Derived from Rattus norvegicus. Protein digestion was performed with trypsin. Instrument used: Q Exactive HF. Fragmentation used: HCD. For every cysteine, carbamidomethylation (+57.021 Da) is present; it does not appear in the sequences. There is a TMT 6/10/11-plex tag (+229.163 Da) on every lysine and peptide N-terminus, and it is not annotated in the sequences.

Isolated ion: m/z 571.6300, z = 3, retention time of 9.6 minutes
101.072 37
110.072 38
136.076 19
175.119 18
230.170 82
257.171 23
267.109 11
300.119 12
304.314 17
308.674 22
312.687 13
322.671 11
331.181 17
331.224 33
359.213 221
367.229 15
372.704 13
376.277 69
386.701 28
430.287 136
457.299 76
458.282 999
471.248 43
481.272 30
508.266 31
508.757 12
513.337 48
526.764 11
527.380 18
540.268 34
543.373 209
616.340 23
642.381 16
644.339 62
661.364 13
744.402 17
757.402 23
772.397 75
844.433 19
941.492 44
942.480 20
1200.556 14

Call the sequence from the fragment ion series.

The precursor sits at m/z 571.6300 with charge 3+, so the neutral mass is 1711.868 Da.

The y-ion series, read from the C-terminus, with a start of 19.018 (water plus a proton):
y1 376.277: +357.259 = K(+229.16)
y2 513.337: +137.060 = H
y3 642.381: +129.044 = E
y4 757.402: +115.021 = D
y5 844.433: +87.031 = S
y6 941.492: +97.059 = P
Final y -> MH+: 771.38 = a gap, left open

b series from the N-terminal end, starting value H+ (1.007):
b1 367.229: +366.222 = H with the terminal +229.16
b 481.272: +114.043 = possibly N, or G + G
b 644.339: +163.067 = Y
b 772.397: +128.058 = Q
b 1200.556: +428.159 = a gap, left open
Subtracting water and the last b ion from MH+: 494.31 = a gap consistent with H + K(+229.16)

Sequence with mass gaps: H[114.043 Da]YQPSDEHK.

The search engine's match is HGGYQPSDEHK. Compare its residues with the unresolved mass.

The gap of 114.043 is GG, calculated 114.043.
Total: 1711.868 Da calculated, 1711.868 Da from the precursor.

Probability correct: 0.99
Marked peaks: 101.072 [imm. Q], 110.072 [imm. H], 136.076 [imm. Y], 230.170 [whole tag], 257.171 [y2^2], 300.119 [internal PSD], 312.687 [y3-H2O^2], 322.671 [b4^2], 367.229 [b1], 376.277 [y1], 386.701 [b5^2], 471.248 [y6^2], 481.272 [b3], 513.337 [y2], 526.764 [y7-NH3^2], 616.340 [a4], 642.381 [y3], 644.339 [b4], 744.402 [a5], 757.402 [y4], 772.397 [b5], 844.433 [y5], 941.492 [y6], 1200.556 [b9]